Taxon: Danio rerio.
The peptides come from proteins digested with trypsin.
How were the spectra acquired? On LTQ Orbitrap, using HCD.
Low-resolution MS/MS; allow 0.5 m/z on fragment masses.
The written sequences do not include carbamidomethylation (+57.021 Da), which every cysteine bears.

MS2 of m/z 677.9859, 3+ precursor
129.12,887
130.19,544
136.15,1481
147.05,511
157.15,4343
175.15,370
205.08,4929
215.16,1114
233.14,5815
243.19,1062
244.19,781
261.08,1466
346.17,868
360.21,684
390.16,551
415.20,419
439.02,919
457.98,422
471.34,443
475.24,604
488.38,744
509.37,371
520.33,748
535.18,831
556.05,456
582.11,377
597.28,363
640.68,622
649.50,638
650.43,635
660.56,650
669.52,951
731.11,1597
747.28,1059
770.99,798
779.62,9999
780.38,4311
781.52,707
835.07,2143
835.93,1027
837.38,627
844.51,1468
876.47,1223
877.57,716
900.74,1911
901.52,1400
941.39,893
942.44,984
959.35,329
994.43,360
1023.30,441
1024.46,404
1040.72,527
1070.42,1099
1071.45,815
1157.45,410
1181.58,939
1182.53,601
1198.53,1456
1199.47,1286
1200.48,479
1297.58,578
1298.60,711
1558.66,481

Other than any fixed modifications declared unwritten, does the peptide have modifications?
None to report.

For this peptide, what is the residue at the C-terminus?
Lysine, i.e. K.

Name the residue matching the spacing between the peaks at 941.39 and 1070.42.
The gap amounts to 129.03; the matching residue is glutamate (E) at residue mass 129.04.

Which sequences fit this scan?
{"TMLEPYVQEYKDQMEK": "99%"}

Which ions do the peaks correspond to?
- y12++, 779.62
- b2, 233.14
- a2, 205.08
- y13-H2O++, 835.07
- y14++, 900.74
- y11++, 731.11
- imm Y, 136.15
- y9, 1198.53
- y9 iso1, 1199.47
- b2-H2O, 215.16
- y8, 1070.42
- y9-NH3, 1181.58
- y7, 941.39
- y1-H2O, 129.12
- b3, 346.17
- y4, 535.18
- y8 iso1, 1071.45
- y10++, 649.50
- b4, 475.24
- y9-NH3 iso1, 1182.53
- y10, 1297.58
- y1, 147.05
- y7++, 471.34